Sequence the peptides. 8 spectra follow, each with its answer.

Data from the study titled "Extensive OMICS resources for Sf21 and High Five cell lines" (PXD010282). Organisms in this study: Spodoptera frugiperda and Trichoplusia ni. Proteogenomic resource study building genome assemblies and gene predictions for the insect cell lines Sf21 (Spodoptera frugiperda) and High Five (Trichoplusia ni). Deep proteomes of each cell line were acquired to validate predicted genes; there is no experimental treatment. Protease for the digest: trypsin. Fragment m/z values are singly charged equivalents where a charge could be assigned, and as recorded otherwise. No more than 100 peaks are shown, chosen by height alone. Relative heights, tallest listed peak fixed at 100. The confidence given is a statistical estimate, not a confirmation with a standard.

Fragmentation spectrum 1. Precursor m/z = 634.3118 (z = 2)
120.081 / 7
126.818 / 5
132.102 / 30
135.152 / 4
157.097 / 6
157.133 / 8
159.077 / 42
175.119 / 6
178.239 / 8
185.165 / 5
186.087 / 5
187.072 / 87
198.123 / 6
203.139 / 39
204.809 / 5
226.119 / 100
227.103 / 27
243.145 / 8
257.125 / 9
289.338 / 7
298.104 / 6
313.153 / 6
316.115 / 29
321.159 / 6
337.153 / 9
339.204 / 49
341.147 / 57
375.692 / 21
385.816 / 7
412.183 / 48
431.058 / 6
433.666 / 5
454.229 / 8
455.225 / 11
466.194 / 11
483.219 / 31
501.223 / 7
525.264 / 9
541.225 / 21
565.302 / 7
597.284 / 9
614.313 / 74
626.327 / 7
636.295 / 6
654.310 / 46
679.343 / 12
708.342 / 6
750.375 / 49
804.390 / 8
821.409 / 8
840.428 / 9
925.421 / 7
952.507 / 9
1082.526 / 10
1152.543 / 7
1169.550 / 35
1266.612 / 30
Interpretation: DAEPQLPENAAL
Confidence: 99%
Other candidates: none in contention
Formula: C54H86N14O21
Source protein: Tubulin-specific chaperone A (LOC113493776, A0A7E5VGZ7)
Annotation: 132.102 = y_1, 203.139 = y_2, 614.313 = y_6, 952.507 = y_9, 187.072 = b_2, 316.115 = b_3, 541.225 = b_5, 654.310 = b_6, 597.284 = y_6-NH3, 298.104 = b_3-H2O, 636.295 = b_6-H2O, 159.077 = a_2, 257.125 = NAA internal, 339.204 = PQL internal, 341.147 = PEN internal, 412.183 = PENA internal, 454.229 = LPEN internal, 483.219 = PENAA internal, 565.302 = PQLPE internal, 679.343 = PQLPEN internal

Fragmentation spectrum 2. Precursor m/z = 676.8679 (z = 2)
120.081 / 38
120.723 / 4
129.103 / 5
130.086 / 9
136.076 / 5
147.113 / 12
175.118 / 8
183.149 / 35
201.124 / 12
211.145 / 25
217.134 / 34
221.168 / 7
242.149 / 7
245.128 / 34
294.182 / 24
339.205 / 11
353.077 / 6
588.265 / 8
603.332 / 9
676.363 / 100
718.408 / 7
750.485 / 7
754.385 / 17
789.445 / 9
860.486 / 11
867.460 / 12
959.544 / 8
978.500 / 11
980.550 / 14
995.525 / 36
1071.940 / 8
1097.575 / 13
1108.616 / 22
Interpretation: FPIQLTDMIFK
Confidence: 99%
Other candidates: none in contention
Formula: C65H101N13O16S
Source protein: Protein artichoke (LOC113496318, A0A7E5VSG8)
Annotation: 147.113 = y_1, 294.182 = y_2, 754.385 = y_6, 867.460 = y_7, 995.525 = y_8, 1108.616 = y_9, 603.332 = y_10(2+), 245.128 = b_2, 129.103 = y_1-H2O, 130.086 = y_1-NH3, 978.500 = y_8-NH3, 217.134 = a_2, 183.149 = PI-CO internal, 211.145 = PI internal, 242.149 = IQ internal, 339.205 = PIQ internal, 120.081 = imm(F)

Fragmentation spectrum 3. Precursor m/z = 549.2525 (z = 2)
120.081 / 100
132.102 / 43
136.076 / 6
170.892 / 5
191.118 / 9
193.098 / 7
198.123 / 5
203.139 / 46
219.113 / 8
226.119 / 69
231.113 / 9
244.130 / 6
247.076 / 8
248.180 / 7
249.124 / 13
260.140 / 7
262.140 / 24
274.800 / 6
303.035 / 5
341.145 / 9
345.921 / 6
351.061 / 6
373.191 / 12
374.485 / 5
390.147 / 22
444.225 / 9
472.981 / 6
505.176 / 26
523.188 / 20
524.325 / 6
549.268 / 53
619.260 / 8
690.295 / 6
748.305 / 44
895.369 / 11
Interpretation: EFMDPQFAL
Confidence: 95%
Other candidates: none in contention
Formula: C51H72N10O15S
Source protein: Uncharacterized protein LOC113500744 (LOC113500744, A0A7E5W9W5)
Annotation: 132.102 = y_1, 203.139 = y_2, 523.188 = b_4, 748.305 = b_6, 895.369 = b_7, 390.147 = b_3-H2O, 505.176 = b_4-H2O, 249.124 = a_2, 191.118 = FA-CO internal, 198.123 = PQ-CO internal, 219.113 = FA internal, 226.119 = PQ internal, 247.076 = MD internal, 341.145 = DPQ internal, 373.191 = PQF internal, 444.225 = PQFA internal, 120.081 = imm(F)

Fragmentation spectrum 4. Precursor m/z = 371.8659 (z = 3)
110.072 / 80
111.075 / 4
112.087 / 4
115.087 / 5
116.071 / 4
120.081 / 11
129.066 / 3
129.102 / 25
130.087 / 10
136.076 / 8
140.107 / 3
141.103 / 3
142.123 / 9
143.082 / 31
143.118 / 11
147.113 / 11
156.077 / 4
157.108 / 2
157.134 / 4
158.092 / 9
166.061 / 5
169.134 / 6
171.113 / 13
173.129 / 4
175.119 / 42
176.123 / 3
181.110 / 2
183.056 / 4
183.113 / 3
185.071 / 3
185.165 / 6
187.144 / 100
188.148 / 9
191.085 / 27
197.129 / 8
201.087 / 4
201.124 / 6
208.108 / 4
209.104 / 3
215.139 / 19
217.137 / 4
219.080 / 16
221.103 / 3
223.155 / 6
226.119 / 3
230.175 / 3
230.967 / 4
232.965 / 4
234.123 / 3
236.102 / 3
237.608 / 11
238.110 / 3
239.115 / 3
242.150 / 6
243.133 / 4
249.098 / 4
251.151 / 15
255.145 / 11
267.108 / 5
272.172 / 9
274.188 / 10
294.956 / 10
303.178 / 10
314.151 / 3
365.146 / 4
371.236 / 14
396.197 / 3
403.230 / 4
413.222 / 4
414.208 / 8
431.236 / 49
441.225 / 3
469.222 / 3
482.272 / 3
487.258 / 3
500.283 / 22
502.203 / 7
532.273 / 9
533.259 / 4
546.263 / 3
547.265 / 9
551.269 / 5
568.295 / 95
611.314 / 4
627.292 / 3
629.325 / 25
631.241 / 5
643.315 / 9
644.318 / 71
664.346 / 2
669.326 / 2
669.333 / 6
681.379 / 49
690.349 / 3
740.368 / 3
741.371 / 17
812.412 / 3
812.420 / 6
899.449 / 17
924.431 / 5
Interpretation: TISMLHQQR
Confidence: 99%
Other candidates: none in contention
Formula: C46H80N16O14S
Annotation: 175.119 = y_1, 303.178 = y_2, 431.236 = y_3, 568.295 = y_4, 681.379 = y_5, 812.420 = y_6, 899.449 = y_7, 215.139 = b_2, 157.108 = y_1-H2O, 158.092 = y_1-NH3, 413.222 = y_3-H2O, 414.208 = y_3-NH3, 551.269 = y_4-NH3, 664.346 = y_5-NH3, 441.225 = y_7-H2O(2+), 197.129 = b_2-H2O, 187.144 = a_2, 173.129 = IS-CO internal, 183.113 = IS-H2O internal, 191.085 = SM-CO internal, 201.124 = IS internal, 219.080 = SM internal, 223.155 = LH-CO internal, 251.151 = LH internal, 469.222 = SMLH internal, 110.072 = imm(H), 112.087 = imm(R-NH3), 111.075 = imm(H)+i, 176.123 = y_1+i, 188.148 = a_2+i

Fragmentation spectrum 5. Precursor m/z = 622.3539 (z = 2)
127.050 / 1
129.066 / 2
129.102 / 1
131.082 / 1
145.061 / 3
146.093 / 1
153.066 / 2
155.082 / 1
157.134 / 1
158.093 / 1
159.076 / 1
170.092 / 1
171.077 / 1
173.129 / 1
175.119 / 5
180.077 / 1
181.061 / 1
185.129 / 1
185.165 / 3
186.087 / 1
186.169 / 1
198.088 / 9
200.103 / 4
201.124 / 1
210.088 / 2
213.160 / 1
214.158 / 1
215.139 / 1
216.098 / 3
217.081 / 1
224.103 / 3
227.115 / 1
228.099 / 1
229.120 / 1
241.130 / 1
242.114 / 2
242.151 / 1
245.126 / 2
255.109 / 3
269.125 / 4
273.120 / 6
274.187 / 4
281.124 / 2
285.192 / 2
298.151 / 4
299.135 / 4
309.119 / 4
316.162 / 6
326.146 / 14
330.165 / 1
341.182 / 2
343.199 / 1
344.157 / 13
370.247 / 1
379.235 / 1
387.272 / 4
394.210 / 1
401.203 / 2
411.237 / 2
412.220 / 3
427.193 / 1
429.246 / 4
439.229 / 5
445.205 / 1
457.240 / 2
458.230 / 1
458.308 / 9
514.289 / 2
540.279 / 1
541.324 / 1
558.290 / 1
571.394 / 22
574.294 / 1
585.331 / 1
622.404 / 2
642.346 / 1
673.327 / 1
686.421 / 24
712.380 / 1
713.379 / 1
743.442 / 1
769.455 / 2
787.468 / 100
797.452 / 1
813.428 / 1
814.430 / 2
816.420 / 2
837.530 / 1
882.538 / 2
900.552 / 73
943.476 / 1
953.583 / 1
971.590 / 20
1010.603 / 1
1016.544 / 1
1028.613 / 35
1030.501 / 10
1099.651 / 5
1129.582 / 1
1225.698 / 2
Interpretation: GSAGAITDIAIVR
Confidence: 99%
Other candidates: none in contention
Formula: C53H94N16O18
Source protein: WD repeat-containing protein 74-like (LOC113507915, A0A7E5X0H2)
Annotation: 175.119 = y_1, 274.187 = y_2, 387.272 = y_3, 458.308 = y_4, 571.394 = y_5, 686.421 = y_6, 787.468 = y_7, 900.552 = y_8, 971.590 = y_9, 1028.613 = y_10, 1099.651 = y_11, 145.061 = b_2, 216.098 = b_3, 273.120 = b_4, 344.157 = b_5, 457.240 = b_6, 558.290 = b_7, 158.093 = y_1-NH3, 370.247 = y_3-NH3, 769.455 = y_7-H2O, 882.538 = y_8-H2O, 953.583 = y_9-H2O, 1010.603 = y_10-H2O, 541.324 = y_11-H2O(2+), 585.331 = y_12-NH3(2+), 127.050 = b_2-H2O, 198.088 = b_3-H2O, 255.109 = b_4-H2O, 326.146 = b_5-H2O, 439.229 = b_6-H2O, 540.279 = b_7-H2O, 245.126 = a_4, 316.162 = a_5, 429.246 = a_6, 129.066 = AG internal, 131.082 = SA-CO internal, 157.134 = AI-CO internal, 159.076 = SA internal, 185.129 = AI internal, 185.165 = IV-CO internal, 200.103 = AGA internal, 201.124 = DI-CO internal, 213.160 = IV internal, 215.139 = IT internal, 217.081 = TD internal, 229.120 = DI internal, 242.151 = GAI internal, 330.165 = ITD internal, 343.199 = GAIT internal, 401.203 = AITD internal, 186.169 = IV-CO internal+i

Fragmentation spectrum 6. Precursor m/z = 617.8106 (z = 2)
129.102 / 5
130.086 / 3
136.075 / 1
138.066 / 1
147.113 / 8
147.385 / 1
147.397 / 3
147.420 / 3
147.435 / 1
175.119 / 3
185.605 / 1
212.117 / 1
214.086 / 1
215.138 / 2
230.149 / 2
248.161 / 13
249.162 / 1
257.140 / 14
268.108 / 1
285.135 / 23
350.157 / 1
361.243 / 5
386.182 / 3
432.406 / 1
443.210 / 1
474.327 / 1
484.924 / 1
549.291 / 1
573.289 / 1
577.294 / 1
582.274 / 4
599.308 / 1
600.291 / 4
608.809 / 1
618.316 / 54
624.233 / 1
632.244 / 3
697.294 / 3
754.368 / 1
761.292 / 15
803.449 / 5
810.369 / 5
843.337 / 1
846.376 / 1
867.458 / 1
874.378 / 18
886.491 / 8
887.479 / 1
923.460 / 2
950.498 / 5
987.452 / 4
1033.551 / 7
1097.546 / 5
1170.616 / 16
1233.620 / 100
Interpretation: HFM(ox)AEEILTK
Confidence: 99%
Other candidates: none in contention
Formula: C55H87N13O17S
Source protein: Spectrin beta chain, non-erythrocytic 1 isoform X1 (LOC113507246, A0A7E5WZP3)
Annotation: 147.113 = y_1, 248.161 = y_2, 361.243 = y_3, 474.327 = y_4, 803.449 = y_7, 950.498 = y_8, 1097.546 = y_9, 549.291 = y_9(2+), 285.135 = b_2, 632.244 = b_5, 761.292 = b_6, 874.378 = b_7, 987.452 = b_8, 129.102 = y_1-H2O, 130.086 = y_1-NH3, 230.149 = y_2-H2O, 886.491 = y_8-CH4SO, 1033.551 = y_9-CH4SO, 697.294 = b_6-CH4SO, 923.460 = b_8-CH4SO, 257.140 = a_2, 846.376 = a_7, 608.809 = prec-H2O(2+), 215.138 = LT internal, 443.210 = AEEI internal

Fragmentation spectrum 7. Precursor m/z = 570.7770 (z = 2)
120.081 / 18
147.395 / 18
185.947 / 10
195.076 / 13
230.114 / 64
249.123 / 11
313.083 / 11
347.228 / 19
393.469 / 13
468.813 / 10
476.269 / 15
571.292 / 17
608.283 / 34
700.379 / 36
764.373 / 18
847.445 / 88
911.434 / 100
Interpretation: TQFGVM(ox)SQAR
Confidence: 90%
Other candidates: none in contention
Formula: C47H77N15O16S
Source protein: Cell division cycle protein 16 homolog (LOC113493433, A0A7E5VG12)
Annotation: 608.283 = y_5, 764.373 = y_7, 911.434 = y_8, 230.114 = b_2, 847.445 = y_8-CH4SO, 120.081 = imm(F)

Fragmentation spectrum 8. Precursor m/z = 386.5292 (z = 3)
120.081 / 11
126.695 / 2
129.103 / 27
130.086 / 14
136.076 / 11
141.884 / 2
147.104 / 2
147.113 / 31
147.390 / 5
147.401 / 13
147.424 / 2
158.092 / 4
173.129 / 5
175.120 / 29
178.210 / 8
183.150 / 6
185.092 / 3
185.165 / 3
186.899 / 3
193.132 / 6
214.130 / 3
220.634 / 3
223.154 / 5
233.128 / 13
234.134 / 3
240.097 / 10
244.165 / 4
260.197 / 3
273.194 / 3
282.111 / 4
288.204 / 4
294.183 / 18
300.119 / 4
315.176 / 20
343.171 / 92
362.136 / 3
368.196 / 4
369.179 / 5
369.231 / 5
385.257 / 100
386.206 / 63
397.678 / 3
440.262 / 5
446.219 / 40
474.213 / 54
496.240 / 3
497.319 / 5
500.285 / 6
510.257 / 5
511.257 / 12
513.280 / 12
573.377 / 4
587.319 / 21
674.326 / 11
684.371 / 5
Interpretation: RGEMPSDPIR
Confidence: 99%
Other candidates: none in contention
Formula: C47H80N16O16S
Annotation: 175.120 = y_1, 288.204 = y_2, 193.132 = y_3(2+), 500.285 = y_4, 587.319 = y_5, 684.371 = y_6, 214.130 = b_2, 343.171 = b_3, 474.213 = b_4, 158.092 = y_1-NH3, 315.176 = a_3, 446.219 = a_4, 185.092 = PS internal, 282.111 = PSD-H2O internal, 300.119 = PSD internal, 510.257 = PSDPI internal